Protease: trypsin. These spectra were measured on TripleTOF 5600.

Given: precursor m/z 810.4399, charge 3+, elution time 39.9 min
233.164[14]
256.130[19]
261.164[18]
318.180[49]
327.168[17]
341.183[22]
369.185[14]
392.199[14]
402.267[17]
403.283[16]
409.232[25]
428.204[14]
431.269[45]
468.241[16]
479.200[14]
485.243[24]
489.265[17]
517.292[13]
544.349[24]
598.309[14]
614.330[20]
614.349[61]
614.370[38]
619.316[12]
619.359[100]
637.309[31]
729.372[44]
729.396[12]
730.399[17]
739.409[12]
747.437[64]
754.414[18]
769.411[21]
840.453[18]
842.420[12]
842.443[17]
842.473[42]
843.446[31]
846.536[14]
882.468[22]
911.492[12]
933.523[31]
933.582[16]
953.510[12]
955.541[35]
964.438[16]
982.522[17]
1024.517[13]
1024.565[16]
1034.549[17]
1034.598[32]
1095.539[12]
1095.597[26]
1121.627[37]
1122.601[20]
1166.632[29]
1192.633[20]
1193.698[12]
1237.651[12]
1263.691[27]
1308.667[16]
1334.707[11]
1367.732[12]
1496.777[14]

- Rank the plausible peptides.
  [+42.0106]-AAAATGLRQAAAAAASTSVKPIFSR (99%)

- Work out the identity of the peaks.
  256.130 is b3, 327.168 is b4, 392.199 is y3-17, 485.243 is b6, 598.309 is b7, 619.359 is y5, 730.399 is y15-17^2+, 747.437 is y6, 754.414 is b8, 846.536 is y7, 882.468 is b9, 953.510 is b10, 1024.565 is b11, 1034.598 is y9, 1095.597 is b12, 1121.627 is y10, 1166.632 is b13, 1237.651 is b14, 1263.691 is y12, 1496.777 is b17

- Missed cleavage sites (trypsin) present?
  Yes; the enzyme missed 1, after R8.

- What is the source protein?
  NADH dehydrogenase [ubiquinone] 1 alpha subcomplex subunit 6 (Ndufa6, Q9CQZ5), residues 2 to 26.

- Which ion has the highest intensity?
  The ion y5 accounts for m/z 619.359: the last 5 residues (PIFSR), charge 1+.

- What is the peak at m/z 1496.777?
  The peak at m/z 1496.777 is assigned to b17, which represents the first 17 residues (AAAATGLRQAAAAAAST), charge 1+.